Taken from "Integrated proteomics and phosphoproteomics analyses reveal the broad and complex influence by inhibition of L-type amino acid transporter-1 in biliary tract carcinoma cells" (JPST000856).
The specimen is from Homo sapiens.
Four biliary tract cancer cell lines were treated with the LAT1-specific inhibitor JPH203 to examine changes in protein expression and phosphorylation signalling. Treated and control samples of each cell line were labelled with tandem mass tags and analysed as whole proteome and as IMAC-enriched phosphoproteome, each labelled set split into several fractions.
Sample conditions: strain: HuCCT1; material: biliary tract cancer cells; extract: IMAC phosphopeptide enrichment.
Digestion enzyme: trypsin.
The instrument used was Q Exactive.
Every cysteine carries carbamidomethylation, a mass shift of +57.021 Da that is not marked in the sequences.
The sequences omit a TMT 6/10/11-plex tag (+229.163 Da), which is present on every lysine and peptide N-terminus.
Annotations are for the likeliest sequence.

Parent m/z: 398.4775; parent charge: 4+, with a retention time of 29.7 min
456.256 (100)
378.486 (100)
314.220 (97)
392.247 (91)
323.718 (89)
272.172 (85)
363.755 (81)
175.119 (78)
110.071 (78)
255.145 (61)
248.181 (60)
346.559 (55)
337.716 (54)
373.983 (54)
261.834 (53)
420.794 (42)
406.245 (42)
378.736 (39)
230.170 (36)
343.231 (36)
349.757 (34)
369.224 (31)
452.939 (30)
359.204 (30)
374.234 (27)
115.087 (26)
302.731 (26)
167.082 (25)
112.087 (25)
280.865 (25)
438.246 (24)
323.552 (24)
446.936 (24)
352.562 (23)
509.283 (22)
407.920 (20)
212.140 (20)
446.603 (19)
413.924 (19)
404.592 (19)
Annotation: 175.119 y1 +R, 272.172 y2 +P, 359.204 y3 +S, 456.256 y4 +P, 420.794 b3²⁺ +KRP, 280.865 b3³⁺, 323.552 b4³⁺ +Q, 255.145 y2-NH3, 438.246 y4-H2O, 363.755 b2-NH3²⁺, 373.983 prec-H3PO4⁴⁺, 112.087 immonium R-NH3, 230.170 tag ion, 374.234 prec-H3PO4⁴⁺ iso1
Possible peptides:
  KRPQS[Phospho]PSPR (almost certain)
Elemental formula: C60[13C]8H118N19[15N]2O20P | Calculated mass: 1589.8809 Da | Precursor error: +0.0 ppm | Explained intensity: 38% | Backbone bonds with an ion: 6 of 8 | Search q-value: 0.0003 | Protein match: Protein SCAF11 (SCAF11, Q99590) | Observed mass: 1589.881 Da | Residues the ladder does not order: K1-P3